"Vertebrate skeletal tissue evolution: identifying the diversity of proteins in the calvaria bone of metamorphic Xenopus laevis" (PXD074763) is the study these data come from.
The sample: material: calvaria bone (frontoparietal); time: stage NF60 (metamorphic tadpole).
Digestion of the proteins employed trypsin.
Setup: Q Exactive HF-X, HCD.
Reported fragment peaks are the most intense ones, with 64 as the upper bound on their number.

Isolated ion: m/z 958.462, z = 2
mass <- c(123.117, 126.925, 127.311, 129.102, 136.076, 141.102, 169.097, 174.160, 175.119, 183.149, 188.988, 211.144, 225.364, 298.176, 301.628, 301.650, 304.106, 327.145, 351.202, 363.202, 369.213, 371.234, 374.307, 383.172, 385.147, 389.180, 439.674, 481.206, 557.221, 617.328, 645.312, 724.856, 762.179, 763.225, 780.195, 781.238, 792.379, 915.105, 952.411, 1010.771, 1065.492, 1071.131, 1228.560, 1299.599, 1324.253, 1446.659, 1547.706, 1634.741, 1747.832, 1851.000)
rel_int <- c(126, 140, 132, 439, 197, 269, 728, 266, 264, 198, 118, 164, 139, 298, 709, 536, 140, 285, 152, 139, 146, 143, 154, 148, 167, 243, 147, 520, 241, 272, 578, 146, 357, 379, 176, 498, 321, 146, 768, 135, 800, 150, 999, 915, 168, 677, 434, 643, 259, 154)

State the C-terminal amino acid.
R (arginine).

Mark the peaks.
* 136.08 = Y immonium
* 141.10 = a2
* 169.10 = b2
* 175.12 = y1
* 183.15 = int(PI-CO)
* 211.14 = int(PI)
* 298.18 = int(PIS)
* 351.20 = b4-H2O
* 369.21 = b4
* 617.33 = b6
* 645.31 = y5
* 792.38 = y6
* 952.41 = y7
* 1065.49 = y8
* 1228.56 = y9
* 1299.60 = y10
* 1446.66 = y11
* 1547.71 = y12
* 1634.74 = y13
* 1747.83 = y14

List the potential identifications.
APISTFAYLC[Carbamidomethyl]FPNMQR
Estimated confidence: 85%
Could also be: APLSTFAYLC[Carbamidomethyl]FPNMQR (confidence 15%)
Mass alone cannot separate the I and L versions.

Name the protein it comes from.
Osteomodulin (LOC108714577, A0A8J0V3M4), residues 340 to 355; it is shared, with other genes numbering 3.